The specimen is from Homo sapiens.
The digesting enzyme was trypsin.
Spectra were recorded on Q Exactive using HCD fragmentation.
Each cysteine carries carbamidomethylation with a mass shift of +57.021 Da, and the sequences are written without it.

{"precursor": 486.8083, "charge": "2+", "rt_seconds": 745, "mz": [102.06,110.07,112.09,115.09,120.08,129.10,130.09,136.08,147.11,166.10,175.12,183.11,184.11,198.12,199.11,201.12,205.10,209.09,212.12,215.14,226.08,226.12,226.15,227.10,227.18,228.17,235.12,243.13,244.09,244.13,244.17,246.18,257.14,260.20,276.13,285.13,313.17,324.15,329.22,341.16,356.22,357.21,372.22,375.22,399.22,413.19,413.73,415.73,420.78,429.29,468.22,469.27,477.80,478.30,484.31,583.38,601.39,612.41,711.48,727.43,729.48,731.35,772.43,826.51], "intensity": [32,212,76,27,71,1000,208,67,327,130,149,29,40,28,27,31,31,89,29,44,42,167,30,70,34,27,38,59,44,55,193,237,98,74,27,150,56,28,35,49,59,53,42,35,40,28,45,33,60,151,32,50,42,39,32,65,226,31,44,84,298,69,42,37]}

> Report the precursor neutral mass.
It comes to 971.602 Da, via (m/z − 1.00728) × 2.

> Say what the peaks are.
{"102.06": "immonium E", "129.10": "y(1)-H2O", "130.09": "y(1)-NH3", "147.11": "y(1)", "226.12": "b(2)-H2O", "227.10": "b(2)-NH3", "228.17": "y(2)-H2O", "244.13": "b(2)", "246.18": "y(2)", "356.22": "int LLE", "357.21": "y(3)-H2O", "372.22": "b(3)", "375.22": "y(3)", "420.78": "y(7)-NH3^2", "429.29": "y(7)^2", "477.80": "prec-H2O^2", "478.30": "prec-NH3^2", "484.31": "int KLLE", "583.38": "y(5)-H2O", "601.39": "y(5)", "711.48": "y(6)-H2O", "727.43": "b(6)", "729.48": "y(6)", "826.51": "b(7)"}

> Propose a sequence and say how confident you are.
- DKKLLEVK 98%

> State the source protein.
ATP synthase F(0) complex subunit f, mitochondrial (ATP5MF, P56134), residues 15 to 22.

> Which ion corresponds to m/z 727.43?
The ion observed at m/z 727.43 is b(6). It represents the first 6 residues (DKKLLE), charge 1+.